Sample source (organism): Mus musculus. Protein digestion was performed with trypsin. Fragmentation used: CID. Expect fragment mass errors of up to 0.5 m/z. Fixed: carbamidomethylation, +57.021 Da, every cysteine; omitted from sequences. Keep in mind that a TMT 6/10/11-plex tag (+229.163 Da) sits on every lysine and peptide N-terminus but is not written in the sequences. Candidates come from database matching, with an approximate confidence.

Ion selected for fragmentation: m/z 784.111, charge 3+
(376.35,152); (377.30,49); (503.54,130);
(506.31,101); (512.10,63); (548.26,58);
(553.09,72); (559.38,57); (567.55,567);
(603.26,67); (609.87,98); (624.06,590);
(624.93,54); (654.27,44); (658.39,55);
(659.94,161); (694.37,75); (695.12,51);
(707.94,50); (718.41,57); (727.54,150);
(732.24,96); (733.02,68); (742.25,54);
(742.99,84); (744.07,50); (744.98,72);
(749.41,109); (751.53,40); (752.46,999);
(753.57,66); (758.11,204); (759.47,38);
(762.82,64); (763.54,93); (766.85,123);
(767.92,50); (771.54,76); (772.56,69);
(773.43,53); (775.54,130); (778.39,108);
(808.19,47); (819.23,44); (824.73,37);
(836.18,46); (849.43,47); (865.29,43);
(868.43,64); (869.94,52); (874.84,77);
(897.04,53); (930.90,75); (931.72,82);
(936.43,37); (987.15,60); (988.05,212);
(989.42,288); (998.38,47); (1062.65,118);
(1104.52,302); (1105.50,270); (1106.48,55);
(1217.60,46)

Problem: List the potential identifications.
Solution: TVEVPIHQLPASMDNLK
Confidence in the match: 0.99

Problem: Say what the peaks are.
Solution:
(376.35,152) [y1]; (377.30,49) [y1 M+1]; (503.54,130) [b7²⁺];
(506.31,101) [?]; (512.10,63) [?]; (548.26,58) [?];
(553.09,72) [y8²⁺]; (559.38,57) [b3]; (567.55,567) [b8²⁺];
(603.26,67) [y3]; (609.87,98) [?]; (624.06,590) [b9²⁺];
(624.93,54) [?]; (654.27,44) [?]; (658.39,55) [b4];
(659.94,161) [?]; (694.37,75) [?]; (695.12,51) [?];
(707.94,50) [b11²⁺]; (718.41,57) [y4]; (727.54,150) [a5];
(732.24,96) [?]; (733.02,68) [?]; (742.25,54) [?];
(742.99,84) [?]; (744.07,50) [?]; (744.98,72) [?];
(749.41,109) [?]; (751.53,40) [b12²⁺]; (752.46,999) [?];
(753.57,66) [?]; (758.11,204) [?]; (759.47,38) [?];
(762.82,64) [?]; (763.54,93) [?]; (766.85,123) [?];
(767.92,50) [?]; (771.54,76) [?]; (772.56,69) [?];
(773.43,53) [?]; (775.54,130) [?]; (778.39,108) [prec-H2O³⁺];
(808.19,47) [?]; (819.23,44) [?]; (824.73,37) [?];
(836.18,46) [?]; (849.43,47) [y5]; (865.29,43) [?];
(868.43,64) [b6]; (869.94,52) [?]; (874.84,77) [?];
(897.04,53) [?]; (930.90,75) [?]; (931.72,82) [b15²⁺];
(936.43,37) [y6]; (987.15,60) [?]; (988.05,212) [b16²⁺];
(989.42,288) [y7-H2O]; (998.38,47) [?]; (1062.65,118) [?];
(1104.52,302) [y8]; (1105.50,270) [?]; (1106.48,55) [?];
(1217.60,46) [y9]